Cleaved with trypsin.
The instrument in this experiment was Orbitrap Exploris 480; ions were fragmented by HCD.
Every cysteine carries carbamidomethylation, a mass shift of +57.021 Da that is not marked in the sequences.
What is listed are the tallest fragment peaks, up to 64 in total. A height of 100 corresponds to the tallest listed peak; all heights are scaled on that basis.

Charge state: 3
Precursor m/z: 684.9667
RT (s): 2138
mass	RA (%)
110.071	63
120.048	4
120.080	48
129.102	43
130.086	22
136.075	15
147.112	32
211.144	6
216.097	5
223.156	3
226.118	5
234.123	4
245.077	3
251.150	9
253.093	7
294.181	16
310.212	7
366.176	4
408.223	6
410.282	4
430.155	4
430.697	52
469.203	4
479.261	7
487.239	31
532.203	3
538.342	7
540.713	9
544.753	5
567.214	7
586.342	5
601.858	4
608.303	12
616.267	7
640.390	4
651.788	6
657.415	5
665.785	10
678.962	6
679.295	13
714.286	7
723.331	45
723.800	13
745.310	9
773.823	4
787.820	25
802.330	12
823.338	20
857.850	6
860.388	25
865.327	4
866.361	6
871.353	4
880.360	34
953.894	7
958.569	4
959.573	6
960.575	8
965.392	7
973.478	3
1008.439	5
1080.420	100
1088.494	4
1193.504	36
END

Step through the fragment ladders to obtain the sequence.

Precursor m/z 684.9667, charge 3+, neutral mass 2051.878 Da.

y fragments, read from the C-terminus, starting with one water and one proton (19.018):
y1 147.112: +128.094 = K
y2 294.181: +147.069 = F
y3 408.223: +114.042 = N
y4 479.261: +71.038 = A
y5 608.303: +129.042 = E
y6 723.331: +115.028 = D
y7 860.388: +137.057 = H
y8 973.478: +113.090 = L/I
y9 1088.494: +115.016 = D
Last y -> MH+ (whole peptide): 964.39 = unidentified residues

b ladder (N-terminus first), start = proton (1.007):
b2 216.097: +215.090 = a gap, perhaps N + T, or Q + S
b ion 616.267: +400.170 = unidentified residues
b ion 745.310: +129.043 = E
b ion 802.330: +57.020 = G
b ion 965.392: +163.062 = Y
b ion 1080.420: +115.028 = D
b ion 1193.504: +113.084 = L/I

What the steps support is [gap 215.090][gap 400.170]EGYDLHDEANFK; they leave the rest open. I and L are not distinguished.

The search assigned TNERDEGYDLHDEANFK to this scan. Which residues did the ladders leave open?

TN weighs 215.091, for the gap of 215.090.
ERD weighs 400.171, for the gap of 400.170.
Total: 2051.882 Da calculated, 2051.878 Da from the precursor.

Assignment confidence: firm, 99%
Identified fragments: 110.071 imm. H; 120.080 imm. F; 129.102 y1-H2O; 130.086 y1-NH3; 136.075 imm. Y; 147.112 y1; 216.097 b2; 223.156 internal-LH-CO; 245.077 internal-DE; 251.150 internal-LH; 253.093 internal-HD; 294.181 y2; 366.176 internal-DLH; 408.223 y3; 430.155 internal-DEAN; 430.697 y7++; 479.261 y4; 487.239 y8++; 532.203 b9-NH3++; 540.713 b9++; 544.753 y9++; 608.303 y5; 616.267 b5; 665.785 b11++; 678.962 precursor-H2O+++; 679.295 precursor-NH3+++; 714.286 b12-H2O++; 723.331 y6; 745.310 b6; 787.820 b13++; 802.330 b7; 823.338 b14++; 860.388 y7; 871.353 b15-H2O++; 880.360 b15++; 953.894 b16++; 965.392 b8; 973.478 y8; 1080.420 b9; 1088.494 y9; 1193.504 b10